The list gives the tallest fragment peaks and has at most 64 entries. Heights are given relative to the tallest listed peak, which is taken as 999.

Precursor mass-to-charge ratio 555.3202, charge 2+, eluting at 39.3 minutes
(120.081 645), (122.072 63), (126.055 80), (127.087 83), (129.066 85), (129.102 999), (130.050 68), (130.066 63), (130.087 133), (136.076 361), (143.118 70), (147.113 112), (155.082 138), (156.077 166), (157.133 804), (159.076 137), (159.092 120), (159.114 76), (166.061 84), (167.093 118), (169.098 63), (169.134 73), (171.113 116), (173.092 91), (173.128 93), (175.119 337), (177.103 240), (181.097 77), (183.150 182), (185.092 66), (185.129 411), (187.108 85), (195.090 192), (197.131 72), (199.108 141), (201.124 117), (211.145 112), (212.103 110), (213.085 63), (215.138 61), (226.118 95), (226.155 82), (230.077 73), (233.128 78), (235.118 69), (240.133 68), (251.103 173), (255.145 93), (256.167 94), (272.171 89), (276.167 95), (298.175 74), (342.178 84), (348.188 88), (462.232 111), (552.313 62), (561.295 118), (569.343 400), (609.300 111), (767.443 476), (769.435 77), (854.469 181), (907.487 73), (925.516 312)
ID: AIASPTPISPR
Confidence in the match: almost certain
PTMs: none
Formula: C49H84N14O15
Precursor error: +1.6 ppm
Intensity explained: 35%
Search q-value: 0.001
Measured neutral mass: 1108.626 Da
Stretches of unproven order: A1-I2, P5-T6, P7-S9
Peaks accounted for:
ion	m/z
a2	157.133
y1	175.119
b2	185.129
y2-NH3	255.145
b3	256.167
y2	272.171
y5-H2O++	276.167
int. PIS	298.175
y3-NH3	342.178
y5-NH3	552.313
y5	569.343
y7	767.443
y8	854.469
y9-H2O	907.487
y9	925.516

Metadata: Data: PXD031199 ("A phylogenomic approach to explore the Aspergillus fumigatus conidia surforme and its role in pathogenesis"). Conditions of this sample: material: conidial surface peptides (trypsin shaving); medium: potato dextrose agar. Cleaved with trypsin. Mass spectrometer used: Q Exactive HF.